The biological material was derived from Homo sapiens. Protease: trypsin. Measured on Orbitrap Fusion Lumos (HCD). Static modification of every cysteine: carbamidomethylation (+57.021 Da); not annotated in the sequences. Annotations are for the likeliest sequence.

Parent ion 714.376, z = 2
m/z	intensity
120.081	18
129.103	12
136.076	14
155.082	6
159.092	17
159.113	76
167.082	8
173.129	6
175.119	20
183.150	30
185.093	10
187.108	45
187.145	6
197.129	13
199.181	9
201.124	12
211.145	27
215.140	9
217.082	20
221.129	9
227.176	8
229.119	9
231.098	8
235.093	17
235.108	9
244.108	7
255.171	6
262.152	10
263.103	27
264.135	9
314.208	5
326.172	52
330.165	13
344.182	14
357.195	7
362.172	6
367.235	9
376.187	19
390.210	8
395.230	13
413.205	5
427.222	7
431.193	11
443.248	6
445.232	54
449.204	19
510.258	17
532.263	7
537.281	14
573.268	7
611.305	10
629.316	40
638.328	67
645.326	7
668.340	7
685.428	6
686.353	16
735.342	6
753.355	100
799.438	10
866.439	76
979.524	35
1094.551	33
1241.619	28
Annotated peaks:
ion	m/z
y2 +DT	235.093
y4 +PI	445.232
y5 +S	532.263
y6 +P	629.316
b2 +IT	215.140
b3 +E	344.182
b4 +V	443.248
b6 +WG	686.353
b7 +I	799.438
y2-H2O	217.082
y3-H2O	330.165
y4-H2O	427.222
y6-H2O	611.305
b2-H2O	197.129
b3-H2O	326.172
b6-H2O	668.340
a2	187.145
int WGI	357.195
int IPSP	395.230
int SPID	413.205
int PSPID	510.258
W immonium	159.092
Rank 1: ITEVWGIPSPIDT, firm, 99%
Theoretical neutral mass: 1426.7344 Da
Cleavages seen: 8 of 12
From protein: Proteoglycan 4 (PRG4, Q92954)
Protein positions: 1185-1197
Organism: Homo sapiens
Precursor neutral mass: 1426.737 Da
Residues the ladder does not order: I1-T2, W5-G6, P10-I11, D12-T13